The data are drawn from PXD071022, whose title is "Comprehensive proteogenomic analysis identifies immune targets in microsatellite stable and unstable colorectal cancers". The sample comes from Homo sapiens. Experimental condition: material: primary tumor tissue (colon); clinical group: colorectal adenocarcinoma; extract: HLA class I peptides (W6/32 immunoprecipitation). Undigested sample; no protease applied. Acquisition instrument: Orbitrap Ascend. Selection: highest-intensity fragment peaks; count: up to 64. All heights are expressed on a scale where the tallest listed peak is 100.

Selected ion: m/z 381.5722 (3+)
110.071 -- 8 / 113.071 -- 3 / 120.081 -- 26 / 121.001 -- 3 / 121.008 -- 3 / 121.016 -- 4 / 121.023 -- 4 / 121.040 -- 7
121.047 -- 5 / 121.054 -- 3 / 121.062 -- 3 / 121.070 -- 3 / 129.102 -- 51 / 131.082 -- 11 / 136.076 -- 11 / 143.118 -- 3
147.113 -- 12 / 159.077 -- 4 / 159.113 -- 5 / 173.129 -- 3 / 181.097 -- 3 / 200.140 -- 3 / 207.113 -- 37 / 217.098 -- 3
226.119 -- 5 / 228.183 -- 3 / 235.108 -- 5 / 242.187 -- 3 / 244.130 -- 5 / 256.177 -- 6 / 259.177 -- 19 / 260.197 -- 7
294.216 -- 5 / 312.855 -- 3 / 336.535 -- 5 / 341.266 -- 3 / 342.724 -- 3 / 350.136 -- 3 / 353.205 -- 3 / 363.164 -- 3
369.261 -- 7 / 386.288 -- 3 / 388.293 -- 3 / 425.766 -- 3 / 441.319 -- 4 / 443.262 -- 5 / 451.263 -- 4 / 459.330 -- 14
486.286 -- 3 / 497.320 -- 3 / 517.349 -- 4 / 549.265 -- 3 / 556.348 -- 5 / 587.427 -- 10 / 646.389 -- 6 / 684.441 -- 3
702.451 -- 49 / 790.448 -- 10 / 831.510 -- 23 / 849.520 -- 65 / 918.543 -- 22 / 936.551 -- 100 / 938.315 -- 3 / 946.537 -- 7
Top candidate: RVIQETRLK
Probability: 0.99
Modifications: none
Molecular formula: C49H91N17O14
Precursor mass error: +1.4 ppm
Intensity explained: 23%
Organism: Homo sapiens
Peak annotations:
b2-NH3++: 120.081
y1-H2O: 129.102
y1: 147.113
y3-NH3++: 200.140
a2: 228.183
y2-H2O: 242.187
b2: 256.177
y4++: 259.177
y2: 260.197
a3: 341.266
b3: 369.261
b4: 497.320
y4: 517.349
y5: 646.389